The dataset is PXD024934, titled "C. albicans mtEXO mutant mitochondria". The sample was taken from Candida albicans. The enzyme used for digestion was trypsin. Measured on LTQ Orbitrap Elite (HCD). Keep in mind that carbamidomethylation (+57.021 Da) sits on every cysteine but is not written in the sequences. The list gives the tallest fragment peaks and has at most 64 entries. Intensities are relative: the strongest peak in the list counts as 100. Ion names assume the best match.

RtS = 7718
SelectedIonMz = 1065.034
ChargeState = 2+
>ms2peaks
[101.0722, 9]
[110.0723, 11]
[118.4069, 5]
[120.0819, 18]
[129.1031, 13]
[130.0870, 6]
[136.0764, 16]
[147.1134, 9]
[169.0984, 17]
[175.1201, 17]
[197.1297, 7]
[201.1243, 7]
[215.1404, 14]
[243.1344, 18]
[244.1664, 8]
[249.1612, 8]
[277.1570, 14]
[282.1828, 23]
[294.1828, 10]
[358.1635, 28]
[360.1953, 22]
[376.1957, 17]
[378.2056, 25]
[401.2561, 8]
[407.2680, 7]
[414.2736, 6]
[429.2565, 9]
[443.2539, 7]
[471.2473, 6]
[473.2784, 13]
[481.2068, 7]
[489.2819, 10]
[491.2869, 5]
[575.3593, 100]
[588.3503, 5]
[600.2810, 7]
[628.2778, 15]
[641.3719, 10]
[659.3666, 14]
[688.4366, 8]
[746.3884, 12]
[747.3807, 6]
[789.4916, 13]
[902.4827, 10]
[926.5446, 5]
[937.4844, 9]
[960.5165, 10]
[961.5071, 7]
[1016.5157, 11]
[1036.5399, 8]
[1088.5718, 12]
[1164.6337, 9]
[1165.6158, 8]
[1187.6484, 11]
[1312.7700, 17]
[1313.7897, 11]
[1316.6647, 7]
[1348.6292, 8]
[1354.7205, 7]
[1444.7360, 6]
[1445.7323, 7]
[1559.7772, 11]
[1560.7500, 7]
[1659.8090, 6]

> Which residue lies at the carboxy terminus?
Arginine, i.e. R.

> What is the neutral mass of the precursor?
2128.053 Da, which is the difference m/z − 1.00728 multiplied by 2.

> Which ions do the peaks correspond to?
b3 358.1635, b2 243.1344, y1 175.1201, a2 215.1404, y10 1088.5718, y7 746.3884, y11 1187.6484, y14 1559.7772, y9 960.5165, imm. Q 101.0722, y12 1316.6647, a4 443.2539, y13 M+1 1445.7323, b4 471.2473, y13 1444.7360

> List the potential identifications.
IEDIVDQEVQTLSGGELQR, strong, 90%

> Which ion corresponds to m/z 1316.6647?
m/z: 1316.6647 | Ion: y12 | Description: the last 12 residues (EVQTLSGGELQR), charge 1+

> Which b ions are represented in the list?
b2, b3 and b4.